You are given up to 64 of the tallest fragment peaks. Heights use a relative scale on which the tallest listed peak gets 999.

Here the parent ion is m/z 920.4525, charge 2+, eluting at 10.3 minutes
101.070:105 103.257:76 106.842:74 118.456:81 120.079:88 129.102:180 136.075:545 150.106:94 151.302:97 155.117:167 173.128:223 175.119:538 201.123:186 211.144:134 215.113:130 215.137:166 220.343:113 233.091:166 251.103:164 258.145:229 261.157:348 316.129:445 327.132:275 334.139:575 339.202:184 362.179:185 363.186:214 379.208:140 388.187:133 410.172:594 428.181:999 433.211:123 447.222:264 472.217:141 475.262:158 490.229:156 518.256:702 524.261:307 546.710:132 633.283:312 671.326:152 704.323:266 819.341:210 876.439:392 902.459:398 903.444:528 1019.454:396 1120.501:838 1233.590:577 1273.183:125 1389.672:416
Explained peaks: y2 +NK 261.157, y4 +GE 447.222, y5 +A 518.256, y6 +D 633.283, y7 +A 704.323, y8 +D 819.341, y10 +VT 1019.454, y11 +T 1120.501, y12 +I 1233.590, y14 +GV 1389.672, b2 +YS 251.103, y1-18 129.102, b2-18 233.091, b3-18 334.139, b4-18 433.211, b5-18 490.229, internal TV-28 173.128, internal TV 201.123, internal IT 215.137, internal TVG 258.145, immonium Y 136.075
Top hit: YSTVGVITVTDADAGENK
Confidence: confident
Formula: C78H126N20O31 | Neutral mass: 1838.890 Da

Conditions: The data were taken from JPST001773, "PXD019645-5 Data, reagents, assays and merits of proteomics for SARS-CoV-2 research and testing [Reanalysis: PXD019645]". Cell lysate digested and fractionated offline (about 48 fractions); fractions analysed by LC-MS/MS on an Orbitrap Fusion Lumos, processed with MaxQuant. Proteolytic enzyme: trypsin. Spectrometer: Orbitrap Fusion Lumos.